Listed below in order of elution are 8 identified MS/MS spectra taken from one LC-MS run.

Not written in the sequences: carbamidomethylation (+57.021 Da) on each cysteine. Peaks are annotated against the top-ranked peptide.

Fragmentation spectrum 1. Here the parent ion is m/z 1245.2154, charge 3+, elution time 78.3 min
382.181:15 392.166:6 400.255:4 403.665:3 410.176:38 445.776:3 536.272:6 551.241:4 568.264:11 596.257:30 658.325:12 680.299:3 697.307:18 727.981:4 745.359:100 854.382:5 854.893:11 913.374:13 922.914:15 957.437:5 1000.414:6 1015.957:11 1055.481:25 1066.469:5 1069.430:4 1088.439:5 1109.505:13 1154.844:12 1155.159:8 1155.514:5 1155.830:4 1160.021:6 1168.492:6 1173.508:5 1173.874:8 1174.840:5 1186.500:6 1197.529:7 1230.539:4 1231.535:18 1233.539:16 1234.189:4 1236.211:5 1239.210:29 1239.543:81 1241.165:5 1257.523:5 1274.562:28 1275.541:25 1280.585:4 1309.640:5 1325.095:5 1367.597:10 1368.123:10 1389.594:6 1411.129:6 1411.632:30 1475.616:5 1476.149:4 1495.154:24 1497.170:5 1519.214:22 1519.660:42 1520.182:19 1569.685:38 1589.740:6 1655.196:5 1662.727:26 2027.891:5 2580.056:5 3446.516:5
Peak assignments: 658.325 (y7), 745.359 (y8 +S), 957.437 (y10 +PD), 854.382 (y17++), 922.914 (y18++ +H), 1015.957 (y19++ +W), 1274.562 (y25++), 1367.597 (y27++ +SV), 1411.129 (y28++ +S), 1569.685 (y31++ +TSE), 1662.727 (y32++ +W), 1173.508 (y34+++ +GH), 410.176 (b5), 596.257 (b6 +W), 697.307 (b7 +T), 913.374 (b9 +SE), 1000.414 (b10 +S), 1186.500 (b12 +SV), 1495.154 (b29++), 392.166 (b5-H2O), 1069.430 (b11-H2O), 1168.492 (b12-H2O), 382.181 (a5), 568.264 (a6), 1239.210 (precursor-H2O+++), 1239.543 (precursor-NH3+++)
Call: GSAGHWTSESSVSGSTGQWHSESGSFRPDSPGSGNAR
Conf.: 90%
Precursor error: +1.9 ppm | Protein: Fibrinogen alpha chain (FGA, P02671)

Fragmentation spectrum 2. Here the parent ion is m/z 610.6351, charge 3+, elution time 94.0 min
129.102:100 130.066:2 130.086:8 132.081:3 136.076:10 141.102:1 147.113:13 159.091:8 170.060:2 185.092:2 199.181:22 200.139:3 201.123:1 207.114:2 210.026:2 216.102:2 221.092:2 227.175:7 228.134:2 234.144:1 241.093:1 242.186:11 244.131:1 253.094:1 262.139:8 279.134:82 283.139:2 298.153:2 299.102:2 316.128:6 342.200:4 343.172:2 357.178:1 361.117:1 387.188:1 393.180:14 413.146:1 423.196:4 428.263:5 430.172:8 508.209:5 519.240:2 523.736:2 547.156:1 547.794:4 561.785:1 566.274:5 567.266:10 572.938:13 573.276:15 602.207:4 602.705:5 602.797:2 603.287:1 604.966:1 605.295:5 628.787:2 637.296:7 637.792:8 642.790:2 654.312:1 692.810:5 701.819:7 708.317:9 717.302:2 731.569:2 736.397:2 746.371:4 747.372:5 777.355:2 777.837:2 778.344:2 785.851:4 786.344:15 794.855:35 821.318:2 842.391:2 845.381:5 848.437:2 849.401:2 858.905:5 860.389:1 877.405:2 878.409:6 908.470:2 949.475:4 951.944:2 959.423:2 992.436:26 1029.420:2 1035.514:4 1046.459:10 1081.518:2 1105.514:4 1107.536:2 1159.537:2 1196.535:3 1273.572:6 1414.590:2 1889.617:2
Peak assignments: 147.113 (y1 +K), 262.139 (y2 +D), 393.180 (y3 +M), 508.209 (y4 +D), 708.317 (y6 +VT), 845.381 (y7 +H), 423.196 (y7++), 959.423 (y8 +N), 1046.459 (y9 +S), 523.736 (y9++), 1159.537 (y10 +L), 1273.572 (y11 +N), 637.296 (y11++), 701.819 (y12++ +E), 794.855 (y13++ +W), 858.905 (y14++ +K), 572.938 (y14+++), 242.186 (b2 +IK), 428.263 (b3 +W), 561.785 (b9++), 842.391 (b14++), 129.102 (y1-H2O), 130.086 (y1-NH3), 244.131 (y2-H2O), 1029.420 (y9-NH3), 628.787 (y11-NH3++), 692.810 (y12-H2O++), 785.851 (y13-H2O++), 786.344 (y13-NH3++), 654.312 (b5-NH3), 602.797 (b10-NH3++), 604.966 (precursor-NH3+++), 357.178 (internal ENL), 430.172 (internal WEN), 159.091 (immonium W), 573.276 (y14+++ isotope), 637.792 (y11++ isotope)
Call: IKWENLSNHVTDMDK
Conf.: 99%
Precursor error: +3.1 ppm | Protein: Nesprin-2 (SYNE2, Q8WXH0)
Further peaks fit a co-eluting peptide: LLDMNLNEEK, charge 2, m/z 609.81; its peaks: 227.175 (b2), 342.200 (b3), 519.240 (y4), 746.371 (y6), 877.405 (y7), 992.436 (y8), 1105.514 (y9)

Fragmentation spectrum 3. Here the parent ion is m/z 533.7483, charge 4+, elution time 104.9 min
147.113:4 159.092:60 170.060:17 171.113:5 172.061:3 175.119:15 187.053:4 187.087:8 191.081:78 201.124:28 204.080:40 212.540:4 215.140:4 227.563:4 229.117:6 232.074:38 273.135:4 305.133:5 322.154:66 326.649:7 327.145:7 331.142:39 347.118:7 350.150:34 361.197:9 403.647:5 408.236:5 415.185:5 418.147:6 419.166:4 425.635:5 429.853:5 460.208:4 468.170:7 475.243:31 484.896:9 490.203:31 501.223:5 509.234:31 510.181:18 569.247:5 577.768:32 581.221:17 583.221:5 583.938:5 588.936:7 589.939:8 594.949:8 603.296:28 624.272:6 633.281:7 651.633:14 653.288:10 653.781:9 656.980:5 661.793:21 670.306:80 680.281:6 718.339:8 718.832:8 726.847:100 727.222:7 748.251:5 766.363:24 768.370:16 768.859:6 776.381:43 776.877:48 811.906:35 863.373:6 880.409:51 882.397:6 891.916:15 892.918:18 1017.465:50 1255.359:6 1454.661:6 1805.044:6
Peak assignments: 175.119 (y1 +R), 361.197 (y2 +W), 475.243 (y3 +N), 603.296 (y4 +Q), 766.363 (y5 +Y), 880.409 (y6 +N), 1017.465 (y7 +H), 509.234 (y7++), 577.768 (y8++ +H), 670.306 (y10++ +GQ), 726.847 (y11++ +L), 484.896 (y11+++), 776.381 (y12++ +V), 811.906 (y13++ +A), 891.916 (y14++ +C), 594.949 (y14+++), 656.980 (y15+++ +W), 350.150 (b2 +YW), 510.181 (b3 +C), 581.221 (b4 +A), 680.281 (b5 +V), 653.288 (b15+++), 863.373 (y6-NH3), 569.247 (y8-NH3++), 633.281 (y9-NH3++), 661.793 (y10-NH3++), 718.339 (y11-NH3++), 322.154 (a2), 171.113 (internal AV), 204.080 (internal CA-CO), 232.074 (internal CA), 331.142 (internal CAV), 347.118 (internal WC), 460.208 (internal GQHH), 159.092 (immonium W), 776.877 (y12++ isotope)
Call: YWCAVLGQHHNYQNWR
Conf.: 99%
Precursor error: +2.2 ppm | Protein: Lymphocyte antigen 6 complex locus protein G6f (LY6G6F, Q5SQ64)

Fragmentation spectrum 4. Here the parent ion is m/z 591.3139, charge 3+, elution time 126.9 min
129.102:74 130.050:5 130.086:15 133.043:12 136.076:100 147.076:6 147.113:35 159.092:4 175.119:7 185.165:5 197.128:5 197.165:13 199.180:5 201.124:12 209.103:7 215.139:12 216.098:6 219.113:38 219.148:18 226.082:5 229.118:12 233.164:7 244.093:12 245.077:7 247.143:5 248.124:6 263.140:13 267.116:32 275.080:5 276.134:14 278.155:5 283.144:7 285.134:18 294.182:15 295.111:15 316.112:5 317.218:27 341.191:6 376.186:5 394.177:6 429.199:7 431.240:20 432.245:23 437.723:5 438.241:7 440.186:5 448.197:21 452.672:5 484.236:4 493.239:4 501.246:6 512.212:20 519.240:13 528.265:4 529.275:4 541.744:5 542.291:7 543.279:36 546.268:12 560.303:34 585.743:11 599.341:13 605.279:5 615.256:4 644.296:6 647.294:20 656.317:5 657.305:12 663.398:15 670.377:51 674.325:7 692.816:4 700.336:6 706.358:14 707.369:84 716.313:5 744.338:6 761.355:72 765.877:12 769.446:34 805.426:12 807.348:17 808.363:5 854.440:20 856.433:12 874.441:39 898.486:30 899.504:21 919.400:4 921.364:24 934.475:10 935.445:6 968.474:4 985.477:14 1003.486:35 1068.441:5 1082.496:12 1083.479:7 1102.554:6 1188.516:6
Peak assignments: 147.113 (y1 +K), 294.182 (y2 +F), 431.240 (y3 +H), 546.268 (y4 +D), 674.325 (y5 +Q), 761.355 (y6 +S), 874.441 (y7 +L), 437.723 (y7++), 1003.486 (y8 +E), 1102.554 (y9 +V), 765.877 (y13++), 599.341 (b5), 670.377 (b6 +A), 769.446 (b7 +V), 898.486 (b8 +E), 129.102 (y1-H2O), 130.086 (y1-NH3), 656.317 (y5-H2O), 657.305 (y5-NH3), 744.338 (y6-NH3), 856.433 (y7-H2O), 985.477 (y8-H2O), 493.239 (y8-H2O++), 316.112 (internal DEA), 429.199 (internal LDEA)
Call: KILDEAVELSQDHFK
Conf.: 99%
Precursor error: +2.6 ppm | Protein: Son of sevenless homolog 2 (SOS2, Q07890)
Further peaks fit a co-eluting peptide: YMVYMFQYDSTHGK, charge 3, m/z 590.60; its peaks: 295.111 (b2), 341.191 (y3), 394.177 (b3), 529.275 (y5), 644.296 (y6), 1082.496 (y9)

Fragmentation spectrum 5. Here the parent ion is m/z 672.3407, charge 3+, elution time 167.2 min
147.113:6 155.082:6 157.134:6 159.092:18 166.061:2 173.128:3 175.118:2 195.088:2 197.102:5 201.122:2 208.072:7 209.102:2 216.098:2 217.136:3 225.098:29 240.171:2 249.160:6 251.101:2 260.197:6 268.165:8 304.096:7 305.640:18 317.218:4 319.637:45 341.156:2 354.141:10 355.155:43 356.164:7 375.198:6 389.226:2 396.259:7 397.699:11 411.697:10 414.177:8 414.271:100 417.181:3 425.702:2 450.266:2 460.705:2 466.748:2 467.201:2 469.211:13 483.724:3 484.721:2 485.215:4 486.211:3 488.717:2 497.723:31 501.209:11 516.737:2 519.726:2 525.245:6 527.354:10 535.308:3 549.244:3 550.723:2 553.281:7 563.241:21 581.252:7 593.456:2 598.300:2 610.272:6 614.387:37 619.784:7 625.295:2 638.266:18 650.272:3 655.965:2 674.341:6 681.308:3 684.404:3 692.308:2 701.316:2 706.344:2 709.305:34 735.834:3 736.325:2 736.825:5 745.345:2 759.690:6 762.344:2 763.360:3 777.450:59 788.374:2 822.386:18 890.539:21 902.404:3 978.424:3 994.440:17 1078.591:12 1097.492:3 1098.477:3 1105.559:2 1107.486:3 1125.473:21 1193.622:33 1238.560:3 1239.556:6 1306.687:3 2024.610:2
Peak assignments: 147.113 (y1 +K), 260.197 (y2 +L), 317.218 (y3 +G), 414.271 (y4 +P), 527.354 (y5 +L), 614.387 (y6 +S), 777.450 (y7 +Y), 389.226 (y7++), 890.539 (y8 +I), 1078.591 (y10 +GM), 1193.622 (y11 +N[Deamidated]), 225.098 (b2 +SH), 354.141 (b3 +E), 501.209 (b4 +F), 638.266 (b5 +H), 319.637 (b5++), 709.305 (b6 +A), 355.155 (b6++), 822.386 (b7 +I), 411.697 (b7++), 469.211 (b8++ +N[Deamidated]), 994.440 (b9 +G), 497.723 (b9++), 1125.473 (b10 +M), 563.241 (b10++), 1238.560 (b11 +I), 619.784 (b11++), 701.316 (b12++ +Y), 396.259 (y4-H2O), 488.717 (b9-H2O++), 692.308 (b12-H2O++), 736.325 (b13-NH3++), 197.102 (a2), 610.272 (a5), 681.308 (a6), 155.082 (internal PG), 173.128 (internal SL-CO), 201.122 (internal SL), 209.102 (internal HA), 251.101 (internal YS), 268.165 (internal LPG), 304.096 (internal N[Deamidated]GM), 414.177 (internal HEF), 417.181 (internal IN[Deamidated]GM), 485.215 (internal EFHA)
Call: SHEFHAIN[Deamidated]GMIYSLPGLK
Conf.: 99%
Precursor error: +1.0 ppm | Protein: Coagulation factor V (F5, P12259)

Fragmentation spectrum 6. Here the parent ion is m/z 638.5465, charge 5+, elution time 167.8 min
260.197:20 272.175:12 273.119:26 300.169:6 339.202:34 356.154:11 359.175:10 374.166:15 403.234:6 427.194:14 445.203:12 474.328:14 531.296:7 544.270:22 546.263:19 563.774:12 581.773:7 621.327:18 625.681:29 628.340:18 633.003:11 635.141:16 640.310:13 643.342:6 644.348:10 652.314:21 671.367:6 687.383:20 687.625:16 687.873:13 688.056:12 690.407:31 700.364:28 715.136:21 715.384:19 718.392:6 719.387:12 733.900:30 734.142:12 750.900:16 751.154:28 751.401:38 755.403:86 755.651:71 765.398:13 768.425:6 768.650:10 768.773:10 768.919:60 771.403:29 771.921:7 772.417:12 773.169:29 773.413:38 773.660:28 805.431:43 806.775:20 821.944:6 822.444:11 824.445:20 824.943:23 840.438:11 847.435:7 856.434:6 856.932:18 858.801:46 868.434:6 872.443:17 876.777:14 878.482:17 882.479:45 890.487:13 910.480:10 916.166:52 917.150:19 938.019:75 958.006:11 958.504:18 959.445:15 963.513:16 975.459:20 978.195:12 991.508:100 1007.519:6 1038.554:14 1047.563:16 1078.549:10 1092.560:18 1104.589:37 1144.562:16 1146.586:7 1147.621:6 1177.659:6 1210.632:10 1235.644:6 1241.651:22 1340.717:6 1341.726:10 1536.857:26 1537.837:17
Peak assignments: 260.197 (y2 +LK), 474.328 (y4 +TL), 690.407 (y6 +SE), 805.431 (y7 +D), 991.508 (y8 +W), 1104.589 (y9 +I), 1241.651 (y10 +H), 621.327 (y10++), 1340.717 (y11 +V), 1536.857 (y13 +PV), 768.919 (y13++), 938.019 (y16++ +PLQ), 625.681 (y16+++), 687.383 (y18+++ +GK), 768.425 (y20+++ +KD), 806.775 (y21+++ +D), 858.801 (y23+++ +GV), 882.479 (y24+++ +A), 916.166 (y25+++ +T), 544.270 (b6), 771.403 (b9 +AGV), 824.445 (y14-NH3++), 635.141 (precursor-NH3^5), 273.119 (internal SGQ), 339.202 (internal PLQ), 374.166 (internal SGQT), 824.943 (y14-NH3++ isotope)
Call: VASGQTAGVDKDGKPLQPVVHIWDSETLLK
Conf.: 99%
Precursor error: +2.6 ppm | Protein: Echinoderm microtubule-associated protein-like 3 (EML3, Q32P44)

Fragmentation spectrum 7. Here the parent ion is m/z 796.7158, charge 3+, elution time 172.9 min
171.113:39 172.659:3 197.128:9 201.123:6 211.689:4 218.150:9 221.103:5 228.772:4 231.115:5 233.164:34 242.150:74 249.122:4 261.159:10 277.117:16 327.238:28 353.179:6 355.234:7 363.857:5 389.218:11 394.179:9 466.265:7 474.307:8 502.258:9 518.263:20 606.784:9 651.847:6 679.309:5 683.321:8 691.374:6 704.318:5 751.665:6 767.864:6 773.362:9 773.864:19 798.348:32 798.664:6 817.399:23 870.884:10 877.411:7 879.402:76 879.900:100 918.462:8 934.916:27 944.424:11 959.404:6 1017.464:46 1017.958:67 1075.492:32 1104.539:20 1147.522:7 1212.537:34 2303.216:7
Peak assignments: 218.150 (y2 +AK), 817.399 (y8), 1075.492 (y11 +GNS), 606.784 (y12++ +H), 773.362 (y15++ +SFV), 879.402 (y17++ +PD), 1017.464 (y19++ +FQ[Deamidated]), 171.113 (b2 +LG), 242.150 (b3 +A), 355.234 (b4 +L), 201.123 (y2-NH3), 870.884 (y17-NH3++), 934.916 (y18-H2O++), 327.238 (a4), 233.164 (internal LF-CO), 249.122 (internal FQ[Deamidated]-CO), 261.159 (internal LF), 277.117 (internal FQ[Deamidated]), 389.218 (internal GALF), 879.900 (y17++ isotope), 1017.958 (y19++ isotope)
Call: LGALFQ[Deamidated]PDSFVHGNSGAGNNWAK
Conf.: 90%
Precursor error: -1.6 ppm | Protein: Tubulin beta-1 chain (TUBB1, Q9H4B7)

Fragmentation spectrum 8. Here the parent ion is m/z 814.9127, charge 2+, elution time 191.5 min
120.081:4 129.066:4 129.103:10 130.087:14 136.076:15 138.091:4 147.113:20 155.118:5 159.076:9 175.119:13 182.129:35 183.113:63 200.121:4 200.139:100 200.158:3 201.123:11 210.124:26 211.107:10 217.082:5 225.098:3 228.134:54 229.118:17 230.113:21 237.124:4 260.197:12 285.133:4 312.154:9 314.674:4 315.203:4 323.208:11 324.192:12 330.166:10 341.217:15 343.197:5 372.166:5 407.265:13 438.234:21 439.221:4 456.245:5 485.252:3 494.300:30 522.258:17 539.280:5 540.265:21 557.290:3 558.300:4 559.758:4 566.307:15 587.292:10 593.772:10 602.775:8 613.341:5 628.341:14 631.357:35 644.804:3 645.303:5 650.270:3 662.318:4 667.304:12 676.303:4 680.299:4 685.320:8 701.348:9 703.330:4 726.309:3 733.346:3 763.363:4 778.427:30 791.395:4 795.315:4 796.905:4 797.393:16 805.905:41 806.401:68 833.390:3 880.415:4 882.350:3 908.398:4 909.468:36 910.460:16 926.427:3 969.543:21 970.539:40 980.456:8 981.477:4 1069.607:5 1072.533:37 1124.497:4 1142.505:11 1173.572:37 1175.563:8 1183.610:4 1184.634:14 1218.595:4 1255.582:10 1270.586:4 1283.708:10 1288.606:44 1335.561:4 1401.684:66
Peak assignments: 147.113 (y1 +K), 260.197 (y2 +L), 407.265 (y3 +F), 494.300 (y4 +S), 631.357 (y5 +H), 778.427 (y6 +F), 909.468 (y7 +M), 1072.533 (y8 +Y), 1173.572 (y9 +T), 587.292 (y9++), 1288.606 (y10 +D), 644.804 (y10++), 1401.684 (y11 +L), 701.348 (y11++), 228.134 (b2 +QV), 341.217 (b3 +L), 456.245 (b4 +D), 557.290 (b5 +T), 685.320 (b11++), 129.103 (y1-H2O), 130.087 (y1-NH3), 613.341 (y5-H2O), 1270.586 (y10-H2O), 210.124 (b2-H2O), 211.107 (b2-NH3), 323.208 (b3-H2O), 324.192 (b3-NH3), 438.234 (b4-H2O), 439.221 (b4-NH3), 539.280 (b5-H2O), 540.265 (b5-NH3), 703.330 (b6-NH3), 833.390 (b7-H2O), 980.456 (b8-H2O), 559.758 (b9-NH3++), 602.775 (b10-H2O++), 676.303 (b11-H2O++), 733.346 (b12-NH3++), 200.139 (a2), 805.905 (precursor-H2O++), 806.401 (precursor-NH3++), 201.123 (internal LD-CO), 217.082 (internal DT), 225.098 (internal HS), 229.118 (internal LD), 285.133 (internal FH), 312.154 (internal LDT-H2O), 330.166 (internal LDT), 372.166 (internal FHS), 485.252 (internal HSFL), 120.081 (immonium F), 136.076 (immonium Y), 645.303 (y10++ isotope)
Call: QVLDTYMFHSFLK
Conf.: 99%
Precursor error: +2.5 ppm | Protein: DENN domain-containing protein 3 (DENND3, A2RUS2)

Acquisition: Source species: Homo sapiens. Experimental condition: material: peripheral blood mononuclear cell nuclear extract; treatment: none (nuclear proteome); extract: nuclear extract, FASP digest; method: label-free, SAX fractionation; fraction: SAX pH 5. Cleavage enzyme: trypsin. Fragmented by HCD.